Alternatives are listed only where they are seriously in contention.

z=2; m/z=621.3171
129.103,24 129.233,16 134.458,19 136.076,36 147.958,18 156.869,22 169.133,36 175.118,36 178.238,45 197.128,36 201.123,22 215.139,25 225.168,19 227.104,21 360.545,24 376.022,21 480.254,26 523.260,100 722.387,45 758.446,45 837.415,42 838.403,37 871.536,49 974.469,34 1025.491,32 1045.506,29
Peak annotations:
y9^2 523.26
y6 722.39
y7 837.42
a2 169.13
y1 175.12
b2 197.13
y8 974.47
y9 1045.51
y4 480.25
Best candidate: PVAHDLEASFR, 0.99
Mods: none | Mass error: -0.3 ppm | Matched intensity: 45% | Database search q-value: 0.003 | Observed mass: 1240.620 Da

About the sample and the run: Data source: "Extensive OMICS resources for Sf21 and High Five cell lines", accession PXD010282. Species listed for the study: Spodoptera frugiperda and Trichoplusia ni. Conditions of this sample: strain: High Five; material: cells; extract: tryptic peptides, high pH reversed-phase prefractionated; method: MaxQuant Andromeda peak list, HCD FTMS. The protein sample was treated with trypsin for digestion. Where isotope peaks gave a fragment's charge, it was converted to its singly charged m/z.